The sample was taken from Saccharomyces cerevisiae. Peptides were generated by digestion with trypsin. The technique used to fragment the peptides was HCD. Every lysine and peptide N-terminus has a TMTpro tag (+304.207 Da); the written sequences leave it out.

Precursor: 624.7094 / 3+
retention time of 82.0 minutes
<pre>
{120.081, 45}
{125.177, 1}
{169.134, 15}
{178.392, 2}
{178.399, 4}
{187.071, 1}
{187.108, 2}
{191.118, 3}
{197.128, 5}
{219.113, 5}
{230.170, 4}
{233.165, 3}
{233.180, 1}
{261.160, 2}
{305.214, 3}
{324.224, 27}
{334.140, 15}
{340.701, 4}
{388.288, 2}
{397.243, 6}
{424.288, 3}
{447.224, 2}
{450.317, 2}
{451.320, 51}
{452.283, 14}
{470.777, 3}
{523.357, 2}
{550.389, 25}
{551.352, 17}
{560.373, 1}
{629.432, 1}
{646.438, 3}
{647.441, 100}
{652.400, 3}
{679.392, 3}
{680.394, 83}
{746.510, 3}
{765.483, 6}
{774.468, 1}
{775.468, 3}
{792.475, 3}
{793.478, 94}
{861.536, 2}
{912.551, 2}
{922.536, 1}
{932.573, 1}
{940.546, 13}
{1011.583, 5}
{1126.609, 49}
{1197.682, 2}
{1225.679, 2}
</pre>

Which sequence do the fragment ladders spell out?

The precursor m/z of 624.7094 at charge 3+ translates to a neutral mass of 1871.106 Da.

y ions, from the C-terminus, starting at water plus a proton (19.018):
y1 451.320: +432.302 = K(+304.21)
y2 550.389: +99.069 = V
y3 647.441: +97.052 = P
y4 746.510: +99.069 = V
y5 861.536: +115.026 = D
y6 932.573: +71.037 = A
Gap from the last y ion to MH+: 939.54 = residues not identified by this step

b ions, from the N-terminus, starting at a proton (1.007):
b1 452.283: +451.276 = F with the terminal +304.21
b2 551.352: +99.069 = V
b3 680.394: +129.042 = E
b4 793.478: +113.084 = L/I
b5 940.546: +147.068 = F
b6 1011.583: +71.037 = A
b7 1126.609: +115.026 = D
b8 1225.679: +99.070 = V
Last b ion to MH+ minus water: 628.42 = residues not identified by this step

Result: FVELFADVPVK, 1871.105 Da (calculated). These steps cannot tell L from I.

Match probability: 99%
What each peak is: 120.081 = immonium F | 169.134 = int(VP-CO) | 187.071 = int(AD) | 191.118 = int(FA-CO) | 197.128 = int(VP) | 219.113 = int(FA) | 233.165 = int(LF-CO) | 261.160 = int(LF) | 305.214 = cleaved tag | 324.224 = y3^2+ | 334.140 = int(FAD) | 424.288 = a1 | 447.224 = int(LFAD) | 451.320 = y1 | 452.283 = b1 | 523.357 = a2 | 550.389 = y2 | 551.352 = b2 | 629.432 = y3-H2O | 647.441 = y3 | 652.400 = a3 | 680.394 = b3 | 746.510 = y4 | 765.483 = a4 | 775.468 = b4-H2O | 793.478 = b4 | 861.536 = y5 | 912.551 = a5 | 922.536 = b5-H2O | 932.573 = y6 | 940.546 = b5 | 1011.583 = b6 | 1126.609 = b7 | 1197.682 = a8 | 1225.679 = b8